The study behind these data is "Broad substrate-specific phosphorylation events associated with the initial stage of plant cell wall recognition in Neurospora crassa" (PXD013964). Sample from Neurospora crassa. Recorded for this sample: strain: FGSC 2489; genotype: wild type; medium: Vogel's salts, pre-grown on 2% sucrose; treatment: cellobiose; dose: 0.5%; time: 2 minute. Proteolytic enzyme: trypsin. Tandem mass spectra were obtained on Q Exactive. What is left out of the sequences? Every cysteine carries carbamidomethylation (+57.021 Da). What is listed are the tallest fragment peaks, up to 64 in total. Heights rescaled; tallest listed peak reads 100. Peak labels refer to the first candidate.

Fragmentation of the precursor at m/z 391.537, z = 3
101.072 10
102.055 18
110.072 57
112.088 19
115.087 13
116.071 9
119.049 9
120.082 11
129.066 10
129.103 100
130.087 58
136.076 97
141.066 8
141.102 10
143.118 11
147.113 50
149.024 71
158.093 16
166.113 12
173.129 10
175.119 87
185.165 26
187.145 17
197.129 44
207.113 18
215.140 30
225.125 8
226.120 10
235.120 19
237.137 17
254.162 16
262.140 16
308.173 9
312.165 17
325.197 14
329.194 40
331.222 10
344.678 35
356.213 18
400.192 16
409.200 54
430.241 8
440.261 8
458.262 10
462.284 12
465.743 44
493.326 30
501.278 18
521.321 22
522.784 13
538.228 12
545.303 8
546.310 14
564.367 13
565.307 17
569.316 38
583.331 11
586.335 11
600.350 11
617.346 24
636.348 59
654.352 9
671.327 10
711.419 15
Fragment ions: y1 +R (175.119), y2 +R (331.222), y2(2+) (166.113), y5(2+) +NNE (344.678), y6(2+) +E (409.200), y7(2+) +L (465.743), b3 +ELL (356.213), y1-17 (158.093), y5-17 (671.327), y6-18(2+) (400.192), b2-18 (225.125), a1 (102.055), a2 (215.140), Imm-R-17 (112.088)
Possible identities: {"ELLENNERR": "98%"}
Intensity explained: 25%
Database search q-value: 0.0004
Protein match: Nonsense-mediated mRNA decay protein (NCU01939, Q7SDN4)
Species: Neurospora crassa